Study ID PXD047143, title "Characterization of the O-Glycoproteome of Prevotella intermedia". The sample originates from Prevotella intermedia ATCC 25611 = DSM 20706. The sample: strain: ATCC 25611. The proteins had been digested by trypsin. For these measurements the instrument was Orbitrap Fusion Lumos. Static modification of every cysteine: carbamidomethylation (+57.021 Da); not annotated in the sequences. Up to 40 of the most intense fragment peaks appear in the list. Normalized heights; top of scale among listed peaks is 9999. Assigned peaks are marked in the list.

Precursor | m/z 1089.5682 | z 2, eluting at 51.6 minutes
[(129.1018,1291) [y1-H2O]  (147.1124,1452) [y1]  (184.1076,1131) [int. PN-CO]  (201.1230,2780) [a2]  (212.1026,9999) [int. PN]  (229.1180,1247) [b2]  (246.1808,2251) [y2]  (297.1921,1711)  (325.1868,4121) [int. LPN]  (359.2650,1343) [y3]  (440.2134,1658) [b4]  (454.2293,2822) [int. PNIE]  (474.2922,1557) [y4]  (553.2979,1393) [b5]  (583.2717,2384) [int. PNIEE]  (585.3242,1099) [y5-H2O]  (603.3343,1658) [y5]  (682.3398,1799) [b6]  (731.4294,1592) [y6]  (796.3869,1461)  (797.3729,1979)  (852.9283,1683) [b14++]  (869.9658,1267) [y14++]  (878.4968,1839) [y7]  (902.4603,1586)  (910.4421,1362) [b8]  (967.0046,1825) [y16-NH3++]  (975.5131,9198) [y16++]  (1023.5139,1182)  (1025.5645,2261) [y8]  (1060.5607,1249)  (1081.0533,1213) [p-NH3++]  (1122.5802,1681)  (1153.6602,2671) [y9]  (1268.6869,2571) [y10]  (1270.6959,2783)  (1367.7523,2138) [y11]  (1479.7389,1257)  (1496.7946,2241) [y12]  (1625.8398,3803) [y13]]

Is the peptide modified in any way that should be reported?
No reportable modification.

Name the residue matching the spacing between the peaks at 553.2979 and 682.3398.
For a gap of 129.0419, the match is glutamate (E), with residue mass 129.0426.

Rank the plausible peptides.
DLPNIEEVDKFFKEDIVK - 0.99

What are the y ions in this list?
y1, y2, y3, y4, y5, y6, y7, y8, y9, y10, y11, y12, y13, y14 and y16.

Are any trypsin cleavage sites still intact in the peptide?
2, C-terminal to K10 and K13.

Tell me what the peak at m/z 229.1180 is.
The ion b2 accounts for m/z 229.1180: the first 2 residues (DL), charge 1+.